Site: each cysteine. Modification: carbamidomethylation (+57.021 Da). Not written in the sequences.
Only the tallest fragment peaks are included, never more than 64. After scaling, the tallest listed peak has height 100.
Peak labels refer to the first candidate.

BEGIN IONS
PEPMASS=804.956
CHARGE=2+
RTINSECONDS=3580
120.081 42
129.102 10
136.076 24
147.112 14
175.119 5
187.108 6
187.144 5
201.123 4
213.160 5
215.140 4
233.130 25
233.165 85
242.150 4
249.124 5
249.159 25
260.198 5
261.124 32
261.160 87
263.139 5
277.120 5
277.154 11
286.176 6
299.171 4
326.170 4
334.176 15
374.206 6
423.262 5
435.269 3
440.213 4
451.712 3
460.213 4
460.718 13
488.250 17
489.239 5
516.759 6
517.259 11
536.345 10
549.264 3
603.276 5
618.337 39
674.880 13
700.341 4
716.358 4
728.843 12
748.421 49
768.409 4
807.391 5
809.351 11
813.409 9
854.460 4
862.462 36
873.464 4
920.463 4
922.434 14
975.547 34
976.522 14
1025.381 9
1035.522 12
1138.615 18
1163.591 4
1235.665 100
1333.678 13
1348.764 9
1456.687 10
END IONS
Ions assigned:
y_1	147.112
y_2	260.198
y_3	423.262
y_4	536.345
y_6	748.421
y_7	862.462
y_8	975.547
y_9	1138.615
y_10	1235.665
y_10^2	618.337
y_11	1348.764
y_11^2	674.880
b_2	261.160
y_1-H2O	129.102
a_2	233.165
internal PY-CO	233.130
internal YI-CO	249.159
internal PY	261.124
internal YI	277.154
internal PDL	326.170
internal LPY	374.206
internal INPD	440.213
internal PYIN	488.250
F immonium	120.081
Y immonium	136.076
Proposed sequence: FLLPYINPDLYLK (confidence 99%)
Molecular formula: C81H121N15O19
Bonds covered: 10 of 12
Protein's organism: Homo sapiens
Neutral mass: 1607.897 Da

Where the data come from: Organism of origin: Homo sapiens. Spectra were acquired by HCD fragmentation.